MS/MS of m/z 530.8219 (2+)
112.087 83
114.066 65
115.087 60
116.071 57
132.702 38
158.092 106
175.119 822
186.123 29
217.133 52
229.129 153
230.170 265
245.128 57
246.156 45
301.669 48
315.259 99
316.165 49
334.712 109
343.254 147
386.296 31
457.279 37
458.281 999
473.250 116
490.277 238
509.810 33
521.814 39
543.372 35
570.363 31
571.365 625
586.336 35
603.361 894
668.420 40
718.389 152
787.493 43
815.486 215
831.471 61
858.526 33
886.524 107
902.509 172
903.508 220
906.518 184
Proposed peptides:
- [TMT6plex]-LDIPFAR (confidence 99%)
Modifications: a TMT 6/10/11-plex tag on the N-terminus; Calculated mass: 1059.6280 Da; Precursor error: +1.2 ppm; Intensity explained: 82%; Backbone bonds with an ion: 6 of 6; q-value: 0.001; Protein: L-aspartate oxidase (nadB, A0ABX6NBU5); Location: 102-108; Protein's organism: Oceanidesulfovibrio marinus; Precursor neutral mass: 1059.629 Da; Residues whose order the peaks leave open: none
Labelled peaks: {"175.12": "y1", "246.16": "y2", "490.28": "y4", "603.36": "y5", "718.39": "y6", "343.25": "b1", "458.28": "b2", "571.37": "b3", "668.42": "b4", "815.49": "b5", "886.52": "b6", "158.09": "y1-NH3", "229.13": "y2-NH3", "473.25": "y4-NH3", "586.34": "y5-NH3", "315.26": "a1", "543.37": "a3", "787.49": "a5", "858.53": "a6", "521.81": "precursor-H2O²⁺", "217.13": "int. PF-CO", "245.13": "int. PF", "316.17": "int. PFA", "112.09": "immonium R-NH3", "230.17": "cleaved tag"}

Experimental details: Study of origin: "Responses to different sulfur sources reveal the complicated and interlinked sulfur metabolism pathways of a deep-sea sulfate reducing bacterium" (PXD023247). Sample from Oceanidesulfovibrio marinus. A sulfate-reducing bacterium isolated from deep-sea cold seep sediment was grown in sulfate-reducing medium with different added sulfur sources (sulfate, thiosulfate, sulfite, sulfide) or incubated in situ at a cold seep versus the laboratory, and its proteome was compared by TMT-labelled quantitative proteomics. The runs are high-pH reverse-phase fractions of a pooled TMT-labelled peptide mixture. Sample details: run type: fraction series; strain: CS1; material: cells. Digestion protease: trypsin. MS instrument: Q Exactive Plus | fragmentation: HCD.